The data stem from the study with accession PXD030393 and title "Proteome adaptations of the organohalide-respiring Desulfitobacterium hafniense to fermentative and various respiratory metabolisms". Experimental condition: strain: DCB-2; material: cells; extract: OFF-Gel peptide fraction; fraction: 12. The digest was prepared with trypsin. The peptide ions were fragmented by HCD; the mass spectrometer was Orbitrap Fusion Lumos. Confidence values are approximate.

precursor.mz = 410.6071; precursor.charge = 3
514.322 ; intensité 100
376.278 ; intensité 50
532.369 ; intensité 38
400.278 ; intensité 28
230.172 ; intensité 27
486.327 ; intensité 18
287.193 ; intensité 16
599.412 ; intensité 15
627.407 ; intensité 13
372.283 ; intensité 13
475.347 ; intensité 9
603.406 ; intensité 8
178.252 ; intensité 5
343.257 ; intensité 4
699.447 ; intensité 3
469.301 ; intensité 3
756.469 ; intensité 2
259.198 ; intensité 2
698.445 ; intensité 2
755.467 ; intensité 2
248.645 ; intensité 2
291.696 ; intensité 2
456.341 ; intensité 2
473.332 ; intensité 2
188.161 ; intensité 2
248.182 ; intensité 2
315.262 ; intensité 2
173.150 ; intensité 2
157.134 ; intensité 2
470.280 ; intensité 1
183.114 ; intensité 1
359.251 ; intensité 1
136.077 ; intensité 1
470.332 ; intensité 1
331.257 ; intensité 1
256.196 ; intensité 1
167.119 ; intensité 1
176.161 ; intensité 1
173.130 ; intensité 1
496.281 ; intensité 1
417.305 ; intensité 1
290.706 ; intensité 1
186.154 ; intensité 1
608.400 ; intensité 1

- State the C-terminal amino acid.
  Lysine, written K.

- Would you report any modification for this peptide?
  Yes, the peptide has a TMT 6/10/11-plex tag on the N-terminus and a TMT 6/10/11-plex tag on K8.

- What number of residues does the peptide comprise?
  Peptide length = 8 residues.

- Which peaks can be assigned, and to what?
  376.278 -> y1; 475.347 -> y2; 532.369 -> y3; 603.406 -> y4; 287.193 -> b1; 400.278 -> b2; 514.322 -> b3; 627.407 -> b4; 698.445 -> b5; 755.467 -> b6; 359.251 -> y1-NH3; 259.198 -> a1; 372.283 -> a2; 486.327 -> a3; 599.412 -> a4; 230.172 -> intact tag

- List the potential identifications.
  [TMT6plex]-GLNIAGVK[TMT6plex]
Match confidence: 99%
Other candidates: n/a

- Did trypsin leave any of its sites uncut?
  It has none.

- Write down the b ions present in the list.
  b1, b2, b3, b4, b5 and b6.